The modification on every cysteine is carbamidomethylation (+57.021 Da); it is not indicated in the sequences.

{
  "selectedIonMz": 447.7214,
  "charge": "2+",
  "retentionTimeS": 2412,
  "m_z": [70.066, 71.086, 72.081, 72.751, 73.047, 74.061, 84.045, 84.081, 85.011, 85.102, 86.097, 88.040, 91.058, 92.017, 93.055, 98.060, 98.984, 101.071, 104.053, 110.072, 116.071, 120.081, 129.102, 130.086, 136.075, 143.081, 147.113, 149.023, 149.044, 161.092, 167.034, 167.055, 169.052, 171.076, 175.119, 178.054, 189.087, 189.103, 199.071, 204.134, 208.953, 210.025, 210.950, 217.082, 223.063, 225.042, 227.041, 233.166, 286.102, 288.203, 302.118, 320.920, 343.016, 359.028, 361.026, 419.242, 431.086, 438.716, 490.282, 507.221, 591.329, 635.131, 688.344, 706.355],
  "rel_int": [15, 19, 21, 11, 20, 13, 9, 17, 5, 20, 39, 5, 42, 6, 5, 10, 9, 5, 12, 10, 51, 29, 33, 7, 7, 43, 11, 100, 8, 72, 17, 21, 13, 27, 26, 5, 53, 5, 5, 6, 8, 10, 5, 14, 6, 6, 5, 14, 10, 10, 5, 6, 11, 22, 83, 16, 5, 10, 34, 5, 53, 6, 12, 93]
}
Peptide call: STDTAMLR
Certainty: very high
Theoretical neutral mass: 893.4277 Da
Error: +0.6 ppm
Share of listed intensity explained: 38%
Bond coverage: 6 of 7
Precursor neutral mass: 893.428 Da
Fragment ions: Imm-T (74.061), Imm-L/I (86.097), Imm-D (88.040), Imm-M (104.053), a2 (161.092), b2-H2O (171.076), y1 (175.119), b2 (189.087), b3-H2O (286.102), y2 (288.203), y3 (419.242), p-H2O²⁺ (438.716), y4 (490.282), y5 (591.329), y6-H2O (688.344), y6 (706.355)

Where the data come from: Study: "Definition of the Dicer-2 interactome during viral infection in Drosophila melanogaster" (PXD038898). The sample under study is from Drosophila melanogaster. The study maps in vivo protein partners of Dicer-2 in adult fruit flies by anti-GFP immunoprecipitation and mass spectrometry. Dicer-2 null flies complemented with wild-type, helicase-mutant or RNase III-mutant GFP::Dicer-2 were compared with control lines (wild-type and GFP-expressing) after mock (TRIS) or Drosophila C virus injection, in triplicate. Conditions of this sample: material: whole adult flies; extract: anti-GFP immunoprecipitate. Proteins were proteolysed with trypsin. Data acquired on Q Exactive.